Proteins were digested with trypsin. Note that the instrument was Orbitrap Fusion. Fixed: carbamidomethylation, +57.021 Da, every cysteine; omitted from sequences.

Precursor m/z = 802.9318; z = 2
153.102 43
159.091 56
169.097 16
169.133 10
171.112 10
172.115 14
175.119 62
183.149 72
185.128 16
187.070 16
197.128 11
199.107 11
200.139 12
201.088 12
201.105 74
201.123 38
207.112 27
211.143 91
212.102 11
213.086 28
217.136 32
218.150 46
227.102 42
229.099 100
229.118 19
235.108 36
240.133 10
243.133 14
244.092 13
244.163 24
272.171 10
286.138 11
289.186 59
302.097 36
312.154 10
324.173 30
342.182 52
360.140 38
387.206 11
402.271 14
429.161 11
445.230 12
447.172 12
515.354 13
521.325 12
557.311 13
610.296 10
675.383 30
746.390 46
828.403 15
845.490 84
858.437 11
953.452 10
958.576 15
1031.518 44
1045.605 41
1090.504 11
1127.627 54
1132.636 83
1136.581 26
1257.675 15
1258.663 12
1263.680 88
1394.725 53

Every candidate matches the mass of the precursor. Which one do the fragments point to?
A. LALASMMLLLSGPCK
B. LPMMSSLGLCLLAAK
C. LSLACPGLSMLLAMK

Answer: B

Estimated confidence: very strong, 99%
Labelled peaks:
218.150,y2
289.186,y3
402.271,y4
515.354,y5
675.383,y6
845.490,y8
958.576,y9
1045.605,y10
1132.636,y11
1263.680,y12
1394.725,y13
746.390,y14++
211.143,b2
342.182,b3
1090.504,b10
200.139,y2-H2O
201.123,y2-NH3
324.173,b3-H2O
183.149,a2
171.112,internal LG
185.128,internal LA
201.105,internal PM-CO
229.099,internal PM
360.140,internal PMM
387.206,internal LCL
447.172,internal PMMS